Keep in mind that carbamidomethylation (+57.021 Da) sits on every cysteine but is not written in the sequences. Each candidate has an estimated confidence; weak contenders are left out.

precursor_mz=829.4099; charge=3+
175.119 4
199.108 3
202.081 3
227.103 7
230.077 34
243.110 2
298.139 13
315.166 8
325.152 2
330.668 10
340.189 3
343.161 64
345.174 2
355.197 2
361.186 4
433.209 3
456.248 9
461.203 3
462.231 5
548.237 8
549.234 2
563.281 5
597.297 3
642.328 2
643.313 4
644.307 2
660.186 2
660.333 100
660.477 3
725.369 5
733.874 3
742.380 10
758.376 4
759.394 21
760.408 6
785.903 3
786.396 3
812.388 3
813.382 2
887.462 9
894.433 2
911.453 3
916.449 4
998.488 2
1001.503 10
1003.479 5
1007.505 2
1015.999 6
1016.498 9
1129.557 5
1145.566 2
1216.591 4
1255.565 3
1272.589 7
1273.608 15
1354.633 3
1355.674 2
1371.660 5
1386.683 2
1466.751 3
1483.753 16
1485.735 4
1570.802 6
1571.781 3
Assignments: y1 (175.12); PT internal (199.11); a2 (202.08); PE internal (227.10); b2 (230.08); QN internal (243.11); PEA internal (298.14); a3 (315.17); b3-18 (325.15); y6^2 (330.67); LPE internal (340.19); b3 (343.16); SPLG internal (355.20); y3 (361.19); b4 (456.25); PEAY internal (461.20); y4 (462.23); PEAYS internal (548.24); y5 (563.28); PLGSQN internal (597.30); y6-18 (642.33); y6-17 (643.31); y6 (660.33); y14-17^2 (733.87); y14^2 (742.38); y7 (759.39); y15^2 (785.90); y8 (887.46); y17-17^2 (894.43); b8 (916.45); y9 (1001.50); b9 (1003.48); y19^2 (1016.00); y19^2 M+1 (1016.50); y10 (1129.56); y11 (1216.59); y12 (1273.61); y13 (1386.68); y14-17 (1466.75); y14 (1483.75); b14 (1485.74); y15 (1570.80)
Rank 1: NDILPEAYSPLGSQNQVPTTGER
How sure: secure, 99%
Also possible: n/a
Mods: none
Molecular formula: C106H168N30O39
Calculated monoisotopic mass: 2485.2085 Da
Share of listed intensity explained: 86%
Bond coverage: 17 of 22
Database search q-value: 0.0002
From protein: D-xylose reductase [NAD(P)H] (AO090003001045, Q2UJW6)
Position in protein: 210-232
Species: Aspergillus oryzae
Precursor neutral mass: 2485.208 Da
Residues whose order the peaks leave open: N1-D2, P5-Y8, G21-E22

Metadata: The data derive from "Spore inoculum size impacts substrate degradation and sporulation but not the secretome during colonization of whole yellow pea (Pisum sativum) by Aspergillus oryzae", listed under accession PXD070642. Species listed for the study: Lathyrus oleraceus and Aspergillus oryzae RIB40. Conditions of this sample: material: aqueous extract of colonized pea; time: 7 days; medium: whole yellow pea (solid-state fermentation). Digest: trypsin. Run on Orbitrap Exploris 480.